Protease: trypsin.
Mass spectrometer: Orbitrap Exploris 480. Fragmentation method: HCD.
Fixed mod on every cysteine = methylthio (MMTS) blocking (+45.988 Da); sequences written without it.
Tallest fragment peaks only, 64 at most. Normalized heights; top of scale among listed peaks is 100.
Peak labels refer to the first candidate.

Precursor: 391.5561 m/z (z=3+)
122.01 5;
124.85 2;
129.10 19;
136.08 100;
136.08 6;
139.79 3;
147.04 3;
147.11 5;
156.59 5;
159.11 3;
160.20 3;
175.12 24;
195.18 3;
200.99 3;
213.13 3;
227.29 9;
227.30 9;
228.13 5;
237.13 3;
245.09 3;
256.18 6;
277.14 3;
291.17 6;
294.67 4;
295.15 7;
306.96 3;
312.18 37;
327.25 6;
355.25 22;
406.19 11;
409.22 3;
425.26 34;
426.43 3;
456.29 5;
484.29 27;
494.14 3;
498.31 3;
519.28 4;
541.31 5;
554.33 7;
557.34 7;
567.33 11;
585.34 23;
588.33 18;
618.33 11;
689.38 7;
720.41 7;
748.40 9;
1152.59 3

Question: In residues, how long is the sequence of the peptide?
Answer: 9 residues in total.

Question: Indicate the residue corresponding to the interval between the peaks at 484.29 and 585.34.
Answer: A residue mass of 101.05, that of threonine (T), matches the observed gap of 101.05.

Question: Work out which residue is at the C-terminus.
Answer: It is arginine (R).

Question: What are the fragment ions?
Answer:
175.12,y1 +R
312.18,y2 +H
156.59,y2(2+)
425.26,y3 +I
213.13,y3(2+)
588.33,y4 +Y
294.67,y4(2+)
689.38,y5 +T
256.18,b2 +RV
355.25,b3 +V
484.29,b4 +E
585.34,b5 +T
748.40,b6 +Y
295.15,y2-NH3
567.33,b5-H2O
327.25,a3
456.29,a4
557.34,a5
720.41,a6
136.08,Imm-Y

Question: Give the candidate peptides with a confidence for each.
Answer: RVVETYIHR
How sure: secure
Other candidates: none